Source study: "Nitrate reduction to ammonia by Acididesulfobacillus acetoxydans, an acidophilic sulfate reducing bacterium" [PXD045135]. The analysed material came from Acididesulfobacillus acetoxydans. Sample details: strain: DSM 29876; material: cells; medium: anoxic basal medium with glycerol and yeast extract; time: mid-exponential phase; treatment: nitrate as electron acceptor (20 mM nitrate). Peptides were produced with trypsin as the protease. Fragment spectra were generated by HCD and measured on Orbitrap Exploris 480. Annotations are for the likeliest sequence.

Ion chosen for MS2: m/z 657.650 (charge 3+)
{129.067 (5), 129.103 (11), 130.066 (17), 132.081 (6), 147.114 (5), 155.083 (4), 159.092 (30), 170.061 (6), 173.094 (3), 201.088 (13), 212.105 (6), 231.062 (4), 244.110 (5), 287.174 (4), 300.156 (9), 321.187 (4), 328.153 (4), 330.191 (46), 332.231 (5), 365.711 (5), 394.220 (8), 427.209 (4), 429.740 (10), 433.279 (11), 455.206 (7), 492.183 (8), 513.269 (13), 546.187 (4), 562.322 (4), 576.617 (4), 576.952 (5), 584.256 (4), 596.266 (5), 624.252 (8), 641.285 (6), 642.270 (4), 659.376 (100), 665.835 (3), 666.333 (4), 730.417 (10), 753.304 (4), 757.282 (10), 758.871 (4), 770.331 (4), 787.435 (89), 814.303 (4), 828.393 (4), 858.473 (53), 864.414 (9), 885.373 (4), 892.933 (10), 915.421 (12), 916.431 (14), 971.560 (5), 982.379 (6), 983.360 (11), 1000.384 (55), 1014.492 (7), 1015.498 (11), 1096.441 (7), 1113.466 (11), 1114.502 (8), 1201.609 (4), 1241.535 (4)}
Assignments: y1 +K 147.114; y3 +GK 332.231; y4 +T 433.279; y5 +E 562.322; y6 +P 659.376; y6²⁺ 330.191; y7 +A 730.417; y7²⁺ 365.711; y8 +G 787.435; y8²⁺ 394.220; y9 +A 858.473; y9²⁺ 429.740; y10 +L 971.560; y12 +DD 1201.609; y13²⁺ +E 665.835; y14²⁺ +W 758.871; y16²⁺ +PN 864.414; y16³⁺ 576.617; y17²⁺ +G 892.933; b2 +WG 244.110; b4 +PN 455.206; b5 +W 641.285; b6 +E 770.331; b8 +DD 1000.384; b9 +L 1113.466; b11 +AG 1241.535; y1-H2O 129.103; y6-H2O²⁺ 321.187; b6-NH3 753.304; b8-H2O 982.379; b8-NH3 983.360; b9-NH3 1096.441; a4 427.209; internal AG 129.067; internal GP 155.083; internal PN 212.105; internal DD 231.062; internal TGK 287.174; internal PET 328.153; internal PETGK 513.269; internal WEDD 546.187; internal PNWEDD 757.282; imm. W 159.092; y16³⁺ 13C 576.952; y13²⁺ 13C 666.333
Rank 1: WGPNWEDDLAGAPETGKK
P(correct): 0.99
Modified residues: none
From protein: Nitrate reductase (DEACI_1356, A0A8S0VWC2)
Location: 138-155
Organism: Acididesulfobacillus acetoxydans
Precursor neutral mass: 1969.928 Da
Probably mixed in: AEVVSYEDFVR (2+), giving b2 201.088; b3 300.156; y6 828.393; y7 915.421; y8 1014.492